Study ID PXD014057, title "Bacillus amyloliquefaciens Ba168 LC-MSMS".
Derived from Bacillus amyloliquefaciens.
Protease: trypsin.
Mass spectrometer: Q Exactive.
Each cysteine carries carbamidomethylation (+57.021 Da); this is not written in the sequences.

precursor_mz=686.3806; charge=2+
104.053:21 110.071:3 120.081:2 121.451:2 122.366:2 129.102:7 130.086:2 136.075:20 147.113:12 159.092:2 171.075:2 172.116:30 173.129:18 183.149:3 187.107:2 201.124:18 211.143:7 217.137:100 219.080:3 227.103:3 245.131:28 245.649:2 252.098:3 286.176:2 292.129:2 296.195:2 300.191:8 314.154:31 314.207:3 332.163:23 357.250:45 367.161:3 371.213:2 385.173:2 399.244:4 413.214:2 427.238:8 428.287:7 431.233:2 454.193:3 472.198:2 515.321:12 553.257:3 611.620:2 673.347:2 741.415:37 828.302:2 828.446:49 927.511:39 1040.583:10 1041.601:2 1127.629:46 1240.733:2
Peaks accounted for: y1 +K 147.113 | y3 +PI 357.250 | y4 +A 428.287 | y5 +S 515.321 | y7 +PE 741.415 | y7 2+ 371.213 | y8 +S 828.446 | y9 +V 927.511 | y10 +I 1040.583 | y11 +S 1127.629 | y12 +I 1240.733 | b2 +MI 245.131 | b3 +S 332.163 | y1-H2O 129.102 | y1-NH3 130.086 | b3-H2O 314.154 | b4-H2O 427.238 | a2 217.137 | IS-CO internal 173.129 | PI-CO internal 183.149 | VS internal 187.107 | IS internal 201.124 | PI internal 211.143 | PE internal 227.103 | ISI-H2O internal 296.195 | SIV internal 300.191 | ISI internal 314.207 | PESA internal 385.173 | immonium M 104.053
Assignment: MISIVSPESAPIK
Probability correct: 0.99
Other candidates: none in contention
Modifications: none
Formula: C61H106N14O19S
Theoretical neutral mass: 1370.7479 Da
Matched intensity: 84%
Bonds covered: 10 of 12
Protein's organism: Bacillus amyloliquefaciens
Neutral mass: 1370.747 Da
Order taken from the database: P7-E8, P11-I12